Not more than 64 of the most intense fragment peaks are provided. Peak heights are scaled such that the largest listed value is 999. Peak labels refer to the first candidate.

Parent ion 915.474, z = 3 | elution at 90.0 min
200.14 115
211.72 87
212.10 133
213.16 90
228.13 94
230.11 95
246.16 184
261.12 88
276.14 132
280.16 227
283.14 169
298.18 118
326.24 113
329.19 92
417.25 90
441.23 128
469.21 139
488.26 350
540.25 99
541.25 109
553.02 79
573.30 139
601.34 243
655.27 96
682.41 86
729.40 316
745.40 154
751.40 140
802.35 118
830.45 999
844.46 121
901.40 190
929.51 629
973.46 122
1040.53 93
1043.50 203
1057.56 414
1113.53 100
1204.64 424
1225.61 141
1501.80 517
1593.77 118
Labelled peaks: 246.16 = y(2); 488.26 = y(4); 601.34 = y(5); 729.40 = y(6); 830.45 = y(7); 929.51 = y(8); 1057.56 = y(9); 1204.64 = y(10); 1501.80 = y(13); 751.40 = y(13)(2+); 212.10 = b(3); 283.14 = b(4); 469.21 = b(5); 540.25 = b(6); 655.27 = b(7); 802.35 = b(8); 901.40 = b(9); 1043.50 = b(11); 1040.53 = y(9)-17; 1225.61 = b(13)-18; 200.14 = int(QV-28); 228.13 = int(QV); 230.11 = int(TQ); 276.14 = int(FQ); 280.16 = int(SIP-18); 298.18 = int(SIP); 573.30 = int(PSLFQ)
Peptide call: GGPAWADFVAASIPSLFQVTQINQAR (confident, 99%)
Chemical formula: C125H190N34O36
Calculated mass: 2743.4082 Da
Bonds covered: 17 of 25
Protein match: Importin N-terminal domain-containing protein (ASPBRDRAFT_56481, A0A1L9UGB0)
Residues: 940-965
Organism: Aspergillus brasiliensis
Precursor neutral mass: 2743.400 Da
Residues the ladder does not order: G1-P3, S12-I13, P14-L16, N23-Q24, A25-R26

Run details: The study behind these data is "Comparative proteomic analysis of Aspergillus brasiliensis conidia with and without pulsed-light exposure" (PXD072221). Origin (species): Aspergillus brasiliensis CBS 101740. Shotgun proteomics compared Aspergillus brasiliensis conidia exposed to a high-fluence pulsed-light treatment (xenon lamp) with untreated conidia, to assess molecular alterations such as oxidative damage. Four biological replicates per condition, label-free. Recorded for this sample: strain: CBS 101740; material: conidia; treatment: untreated control; dose: 0 J/cm2. The protein sample was treated with trypsin for digestion. Instrument used: Q Exactive HF.